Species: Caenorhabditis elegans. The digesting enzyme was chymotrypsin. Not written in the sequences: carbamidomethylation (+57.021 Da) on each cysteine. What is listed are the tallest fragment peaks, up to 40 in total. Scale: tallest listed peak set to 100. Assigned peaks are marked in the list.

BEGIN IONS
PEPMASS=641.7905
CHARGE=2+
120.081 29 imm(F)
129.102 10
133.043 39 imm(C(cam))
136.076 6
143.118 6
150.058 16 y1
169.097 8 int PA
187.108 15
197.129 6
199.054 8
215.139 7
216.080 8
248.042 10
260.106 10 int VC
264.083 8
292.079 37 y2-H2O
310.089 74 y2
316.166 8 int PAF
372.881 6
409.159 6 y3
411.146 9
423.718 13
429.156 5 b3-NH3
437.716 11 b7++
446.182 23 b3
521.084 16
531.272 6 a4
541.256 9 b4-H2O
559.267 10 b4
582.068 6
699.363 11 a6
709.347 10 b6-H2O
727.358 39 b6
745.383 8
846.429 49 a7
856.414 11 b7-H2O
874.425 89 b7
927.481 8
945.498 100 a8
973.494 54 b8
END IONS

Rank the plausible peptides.
ECRLPAFVCM - 0.99

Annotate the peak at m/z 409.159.
m/z 409.159 is labelled y3, which refers to the last 3 residues (VCM), charge 1+.

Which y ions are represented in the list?
y1, y2 and y3.

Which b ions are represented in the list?
b3, b4, b6, b7 and b8.